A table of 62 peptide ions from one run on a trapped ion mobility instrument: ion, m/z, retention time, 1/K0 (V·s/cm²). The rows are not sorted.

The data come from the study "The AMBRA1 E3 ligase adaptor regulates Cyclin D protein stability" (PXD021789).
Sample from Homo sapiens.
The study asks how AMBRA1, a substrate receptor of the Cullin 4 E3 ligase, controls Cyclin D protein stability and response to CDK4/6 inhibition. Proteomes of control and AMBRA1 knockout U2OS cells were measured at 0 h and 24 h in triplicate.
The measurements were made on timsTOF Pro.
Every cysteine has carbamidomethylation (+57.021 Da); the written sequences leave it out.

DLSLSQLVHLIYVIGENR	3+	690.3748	44.1	0.954
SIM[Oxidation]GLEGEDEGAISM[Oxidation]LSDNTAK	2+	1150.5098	20.8	1.237
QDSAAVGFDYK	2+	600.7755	13.1	0.909
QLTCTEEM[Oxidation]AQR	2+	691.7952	4.7	0.955
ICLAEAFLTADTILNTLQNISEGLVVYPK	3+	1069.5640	47.2	1.233
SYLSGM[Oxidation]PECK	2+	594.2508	8.6	0.905
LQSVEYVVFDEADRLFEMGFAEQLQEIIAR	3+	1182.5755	46.9	1.158
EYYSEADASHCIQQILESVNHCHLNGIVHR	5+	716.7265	29.8	0.942
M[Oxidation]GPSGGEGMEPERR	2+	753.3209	4.6	0.975
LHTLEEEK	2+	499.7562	1.7	0.859
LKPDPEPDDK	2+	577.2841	3.3	0.869
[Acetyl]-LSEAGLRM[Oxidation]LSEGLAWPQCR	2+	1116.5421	30.1	1.255
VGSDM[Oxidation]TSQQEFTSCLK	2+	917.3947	14.5	1.099
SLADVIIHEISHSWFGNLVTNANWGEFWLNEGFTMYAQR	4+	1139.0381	46.9	1.042
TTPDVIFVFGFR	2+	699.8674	33.0	1.007
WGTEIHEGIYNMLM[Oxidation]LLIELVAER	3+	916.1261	47.1	1.019
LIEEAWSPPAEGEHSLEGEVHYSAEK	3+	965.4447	20.5	1.157
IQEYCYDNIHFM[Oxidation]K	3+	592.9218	17.0	0.859
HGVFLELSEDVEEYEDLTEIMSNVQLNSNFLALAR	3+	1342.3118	46.8	1.195
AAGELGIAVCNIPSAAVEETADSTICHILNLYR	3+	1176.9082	41.3	1.160
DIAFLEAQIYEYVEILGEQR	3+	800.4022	46.3	1.014
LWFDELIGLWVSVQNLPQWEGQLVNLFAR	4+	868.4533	47.1	1.091
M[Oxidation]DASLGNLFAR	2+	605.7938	20.9	0.928
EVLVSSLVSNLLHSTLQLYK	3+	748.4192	41.9	0.988
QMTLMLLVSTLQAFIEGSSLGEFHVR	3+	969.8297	46.4	1.153
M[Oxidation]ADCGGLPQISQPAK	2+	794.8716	14.5	1.042
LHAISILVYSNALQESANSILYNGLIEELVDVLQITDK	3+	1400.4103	47.0	1.252
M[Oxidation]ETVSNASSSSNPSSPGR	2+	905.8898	5.2	1.068
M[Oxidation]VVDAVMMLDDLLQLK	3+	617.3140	42.7	0.934
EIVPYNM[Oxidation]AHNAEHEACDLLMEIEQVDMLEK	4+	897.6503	34.8	1.064
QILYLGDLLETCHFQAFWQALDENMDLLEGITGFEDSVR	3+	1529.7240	47.0	1.251
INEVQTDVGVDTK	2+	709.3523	11.7	0.988
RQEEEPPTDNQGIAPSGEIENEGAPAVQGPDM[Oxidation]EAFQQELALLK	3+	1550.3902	28.9	1.251
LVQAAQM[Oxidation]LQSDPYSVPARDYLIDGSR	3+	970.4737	23.1	1.078
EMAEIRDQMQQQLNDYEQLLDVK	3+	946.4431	31.2	1.022
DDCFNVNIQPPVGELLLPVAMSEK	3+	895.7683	37.3	1.003
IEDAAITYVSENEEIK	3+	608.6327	13.6	0.861
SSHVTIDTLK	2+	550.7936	9.2	0.907
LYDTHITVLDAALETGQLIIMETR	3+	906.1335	42.5	1.010
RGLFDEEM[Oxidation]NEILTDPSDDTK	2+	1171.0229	20.8	1.253
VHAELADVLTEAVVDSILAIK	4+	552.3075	45.1	0.895
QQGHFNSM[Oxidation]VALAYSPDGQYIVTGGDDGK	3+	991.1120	21.3	1.033
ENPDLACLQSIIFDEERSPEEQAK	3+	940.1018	30.0	1.035
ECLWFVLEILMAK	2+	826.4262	44.4	1.070
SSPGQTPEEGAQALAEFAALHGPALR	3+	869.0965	29.4	1.112
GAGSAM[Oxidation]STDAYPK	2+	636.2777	4.5	0.941
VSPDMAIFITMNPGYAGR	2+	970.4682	30.3	1.159
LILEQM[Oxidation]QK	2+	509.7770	9.4	0.863
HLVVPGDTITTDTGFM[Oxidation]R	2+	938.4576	19.5	1.142
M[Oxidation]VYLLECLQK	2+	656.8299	22.7	0.963
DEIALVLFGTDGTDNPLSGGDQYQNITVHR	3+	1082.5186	32.4	1.117
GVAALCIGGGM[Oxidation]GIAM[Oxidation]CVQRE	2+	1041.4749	21.1	1.180
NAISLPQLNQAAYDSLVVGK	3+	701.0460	31.6	0.988
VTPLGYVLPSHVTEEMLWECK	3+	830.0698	30.6	0.988
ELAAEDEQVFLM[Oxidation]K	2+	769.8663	19.2	1.034
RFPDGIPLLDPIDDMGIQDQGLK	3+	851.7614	33.8	0.960
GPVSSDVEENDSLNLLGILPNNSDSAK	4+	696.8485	32.1	0.928
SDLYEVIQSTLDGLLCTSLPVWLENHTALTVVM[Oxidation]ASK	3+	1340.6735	47.0	1.229
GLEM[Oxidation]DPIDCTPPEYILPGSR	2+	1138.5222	24.8	1.228
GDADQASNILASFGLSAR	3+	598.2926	29.7	0.881
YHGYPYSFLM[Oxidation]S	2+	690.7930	21.8	0.958
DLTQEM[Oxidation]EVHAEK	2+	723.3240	7.2	1.022